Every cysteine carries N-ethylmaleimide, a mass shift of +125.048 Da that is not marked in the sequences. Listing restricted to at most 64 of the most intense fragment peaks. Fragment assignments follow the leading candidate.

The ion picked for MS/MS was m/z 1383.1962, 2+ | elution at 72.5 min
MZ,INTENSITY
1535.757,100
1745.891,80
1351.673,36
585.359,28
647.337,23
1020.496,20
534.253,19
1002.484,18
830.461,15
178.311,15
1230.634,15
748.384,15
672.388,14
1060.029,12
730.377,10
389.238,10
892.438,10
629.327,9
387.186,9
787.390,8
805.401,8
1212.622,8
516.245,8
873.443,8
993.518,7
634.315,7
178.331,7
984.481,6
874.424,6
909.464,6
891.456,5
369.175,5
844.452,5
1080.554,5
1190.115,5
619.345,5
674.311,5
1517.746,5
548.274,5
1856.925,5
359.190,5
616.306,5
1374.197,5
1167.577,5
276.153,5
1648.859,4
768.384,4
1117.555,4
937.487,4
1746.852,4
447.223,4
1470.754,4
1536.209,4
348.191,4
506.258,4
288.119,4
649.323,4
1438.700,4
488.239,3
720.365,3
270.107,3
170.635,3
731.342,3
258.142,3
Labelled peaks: y2 +EK at 276.153 | y3 +I at 389.238 | y5 +PV at 585.359 | y6 +S at 672.388 | y8 +GT at 830.461 | y9 +Y at 993.518 | y10 +S at 1080.554 | y11 +S at 1167.577 | y13 +PS at 1351.673 | y14 +S at 1438.700 | y15 +P at 1535.757 | y15 2+ at 768.384 | y16 +L at 1648.859 | y17 +P at 1745.891 | y17 2+ at 873.443 | y18 2+ +Q at 937.487 | y21 2+ +TGS at 1060.029 | y23 2+ +FI at 1190.115 | b3 +ADT at 288.119 | b4 +V at 387.186 | b5 +F at 534.253 | b6 +I at 647.337 | b7 +T at 748.384 | b8 +G at 805.401 | b9 +S at 892.438 | b10 +Q at 1020.496 | b11 +P at 1117.555 | b12 +L at 1230.634 | y2-H2O at 258.142 | y15-H2O at 1517.746 | y18-NH3 at 1856.925 | b3-H2O at 270.107 | b4-H2O at 369.175 | b5-H2O at 516.245 | b6-H2O at 629.327 | b7-H2O at 730.377 | b8-H2O at 787.390 | b9-H2O at 874.424 | b10-H2O at 1002.484 | b12-H2O at 1212.622 | a4 at 359.190 | a5 at 506.258 | a6 at 619.345 | prec-H2O 2+ at 1374.197 | int TVF at 348.191
Likeliest peptide: ADTVFITGSQPLPSPSSSYGTSPVIEK
Conf.: 99%
Modifications: none
Elemental formula: C123H193N29O43
Calculated mass: 2764.3807 Da
Matched intensity: 85%
Residues whose order the peaks leave open: A1-T3, P15-S16, G20-T21, P23-V24, E26-K27

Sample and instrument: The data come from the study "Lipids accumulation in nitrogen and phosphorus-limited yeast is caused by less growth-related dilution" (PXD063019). Organisms in this study: Yarrowia lipolytica and Rhodotorula toruloides. Sample conditions: strain: IFO0880; material: cells; method: label-free data-dependent acquisition, Orbitrap Fusion Lumos. The proteins had been digested by trypsin. Ions fragmented via HCD.